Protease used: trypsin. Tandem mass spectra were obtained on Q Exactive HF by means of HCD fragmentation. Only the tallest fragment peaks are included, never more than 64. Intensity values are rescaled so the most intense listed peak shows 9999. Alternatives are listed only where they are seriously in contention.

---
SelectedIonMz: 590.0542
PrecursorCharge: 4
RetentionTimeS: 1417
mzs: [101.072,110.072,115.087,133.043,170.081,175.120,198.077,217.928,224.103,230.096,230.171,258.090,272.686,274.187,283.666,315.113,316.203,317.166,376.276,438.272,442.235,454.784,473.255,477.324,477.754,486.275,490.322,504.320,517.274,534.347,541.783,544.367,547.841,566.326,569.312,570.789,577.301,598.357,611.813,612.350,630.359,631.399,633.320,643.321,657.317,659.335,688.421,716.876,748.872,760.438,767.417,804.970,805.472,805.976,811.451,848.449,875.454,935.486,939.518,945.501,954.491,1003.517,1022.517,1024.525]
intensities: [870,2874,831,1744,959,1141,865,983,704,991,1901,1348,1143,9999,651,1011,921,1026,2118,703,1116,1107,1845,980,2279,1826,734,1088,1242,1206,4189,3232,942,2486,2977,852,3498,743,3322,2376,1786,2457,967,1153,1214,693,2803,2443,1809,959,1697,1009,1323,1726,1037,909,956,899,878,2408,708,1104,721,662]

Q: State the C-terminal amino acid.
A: Lysine, written K.

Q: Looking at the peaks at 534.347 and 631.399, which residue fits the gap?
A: The spacing comes out at 97.052. That corresponds to proline (P), residue mass 97.053.

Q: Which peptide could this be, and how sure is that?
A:
1) [+229.1629]-AHQPYGAQAC[+57.0215]VPC[+57.0215]GPGTK[+229.1629] | 99%

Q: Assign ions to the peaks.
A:
101.072 Q immonium
110.072 H immonium
133.043 C(cam) immonium
230.171 whole tag
283.666 b3++
315.113 int PC[+57.0215]G
316.203 y4++
376.276 y1
442.235 b6++
473.255 y7++
477.324 y2
477.754 b7++
534.347 y3
541.783 b8++
566.326 b3
577.301 b9++
631.399 y4
657.317 b10++
688.421 y5
848.449 y6
945.501 y7
Likely co-fragmented peptide: [+229.1629]-QQM[+15.9949]LEQHLQDVR [z=3] - y1 175.120, y2 274.187, y4 517.274, y5 630.359, b3 633.320, y6 767.417, b5 875.454, y8 1024.525